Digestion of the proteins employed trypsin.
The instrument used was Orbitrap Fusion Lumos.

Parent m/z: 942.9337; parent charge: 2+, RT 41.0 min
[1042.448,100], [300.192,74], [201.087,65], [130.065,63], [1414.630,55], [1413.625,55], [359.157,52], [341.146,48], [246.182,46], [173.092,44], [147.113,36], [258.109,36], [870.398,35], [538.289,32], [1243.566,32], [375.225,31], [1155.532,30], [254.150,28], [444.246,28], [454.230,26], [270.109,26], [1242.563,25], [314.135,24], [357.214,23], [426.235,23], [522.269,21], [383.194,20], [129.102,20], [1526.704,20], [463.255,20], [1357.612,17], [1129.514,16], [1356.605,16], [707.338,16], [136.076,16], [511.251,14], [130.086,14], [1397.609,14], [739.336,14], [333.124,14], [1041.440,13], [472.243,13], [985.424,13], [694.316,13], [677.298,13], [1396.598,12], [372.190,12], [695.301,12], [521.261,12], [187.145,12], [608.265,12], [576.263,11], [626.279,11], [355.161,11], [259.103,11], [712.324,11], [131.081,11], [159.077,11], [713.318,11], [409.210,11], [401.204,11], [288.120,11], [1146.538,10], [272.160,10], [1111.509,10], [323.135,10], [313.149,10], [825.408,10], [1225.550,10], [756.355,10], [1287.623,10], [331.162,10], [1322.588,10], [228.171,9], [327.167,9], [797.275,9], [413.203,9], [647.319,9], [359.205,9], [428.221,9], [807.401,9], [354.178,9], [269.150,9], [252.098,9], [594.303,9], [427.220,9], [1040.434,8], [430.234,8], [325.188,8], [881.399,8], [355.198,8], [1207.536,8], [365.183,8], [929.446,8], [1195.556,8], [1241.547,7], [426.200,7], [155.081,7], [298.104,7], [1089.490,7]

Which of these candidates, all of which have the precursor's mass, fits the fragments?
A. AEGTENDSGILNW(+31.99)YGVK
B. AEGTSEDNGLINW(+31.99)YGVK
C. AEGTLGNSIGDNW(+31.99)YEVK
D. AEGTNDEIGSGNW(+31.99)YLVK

Answer: C

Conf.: very likely, 90%
Marked peaks: 129.10 -> y1-H2O; 130.09 -> y1-NH3; 131.08 -> internal-GT-CO; 136.08 -> immonium Y; 147.11 -> y1; 159.08 -> internal-GT; 173.09 -> a2; 201.09 -> b2; 228.17 -> y2-H2O; 246.18 -> y2; 254.15 -> internal-GTL-H2O; 258.11 -> b3; 259.10 -> internal-GNS; 270.11 -> internal-EGT-H2O; 272.16 -> internal-GTL; 288.12 -> internal-EGT; 331.16 -> a4; 341.15 -> b4-H2O; 357.21 -> y3-H2O; 359.16 -> b4; 372.19 -> internal-LGNS; 375.23 -> y3; 401.20 -> internal-EGTL; 444.25 -> a5; 454.23 -> b5-H2O; 472.24 -> b5; 511.25 -> b6-H2O; 521.26 -> y4-NH3; 538.29 -> y4; 626.28 -> b7-NH3; 712.32 -> b8-H2O; 713.32 -> b8-NH3; 739.34 -> y5-NH3; 756.36 -> y5; 825.41 -> b9-H2O; 870.40 -> y6; 985.42 -> y7; 1042.45 -> y8; 1111.51 -> b12-H2O; 1129.51 -> b12; 1155.53 -> y9; 1225.55 -> y10-NH3; 1242.56 -> y10; 1243.57 -> y10 M+1; 1356.61 -> y11; 1357.61 -> y11 M+1; 1396.60 -> y12-NH3; 1397.61 -> y12-NH3 M+1; 1413.63 -> y12; 1414.63 -> y12 M+1; 1526.70 -> y13